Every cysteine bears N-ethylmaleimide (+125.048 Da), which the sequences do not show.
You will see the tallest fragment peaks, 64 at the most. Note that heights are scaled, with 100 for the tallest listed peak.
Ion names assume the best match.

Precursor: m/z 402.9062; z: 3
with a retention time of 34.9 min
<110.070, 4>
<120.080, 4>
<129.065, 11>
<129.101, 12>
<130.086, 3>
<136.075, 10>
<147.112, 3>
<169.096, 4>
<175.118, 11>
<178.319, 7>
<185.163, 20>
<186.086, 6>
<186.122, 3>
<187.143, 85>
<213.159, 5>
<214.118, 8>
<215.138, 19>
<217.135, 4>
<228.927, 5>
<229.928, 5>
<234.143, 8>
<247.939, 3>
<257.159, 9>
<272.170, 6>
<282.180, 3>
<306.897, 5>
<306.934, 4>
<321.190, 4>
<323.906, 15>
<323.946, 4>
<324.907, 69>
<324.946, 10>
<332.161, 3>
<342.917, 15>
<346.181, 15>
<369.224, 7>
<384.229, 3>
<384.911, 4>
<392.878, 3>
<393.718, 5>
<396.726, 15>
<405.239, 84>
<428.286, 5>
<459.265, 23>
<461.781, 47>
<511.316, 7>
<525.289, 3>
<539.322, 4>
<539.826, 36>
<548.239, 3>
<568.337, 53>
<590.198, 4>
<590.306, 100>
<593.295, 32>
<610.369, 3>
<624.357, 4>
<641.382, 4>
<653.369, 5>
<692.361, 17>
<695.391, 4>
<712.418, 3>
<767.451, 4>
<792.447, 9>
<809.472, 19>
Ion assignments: 175.118 y1, 272.170 y2, 641.382 y5, 712.418 y6, 809.472 y7, 405.239 y7++, 461.781 y8++, 511.316 y9++, 539.826 y10++, 568.337 y11++, 129.065 b2, 186.086 b3, 525.289 y4-NH3, 624.357 y5-NH3, 695.391 y6-NH3, 792.447 y7-NH3, 396.726 y7-NH3++, 459.265 b10-H2O++, 214.118 int(GGV), 282.180 int(LPA)
Best hit: AGGVLPAVNRPR, 99%
Precursor mass error: -2.1 ppm; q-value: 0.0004; Order taken from the database: V8-R10

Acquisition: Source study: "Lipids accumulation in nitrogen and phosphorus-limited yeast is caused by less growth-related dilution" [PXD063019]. Species in the dataset: Yarrowia lipolytica and Rhodotorula toruloides. Sample details: strain: IFO0880; material: cells; method: label-free data-dependent acquisition, Orbitrap Fusion Lumos. The proteins were cleaved with trypsin. These are HCD spectra.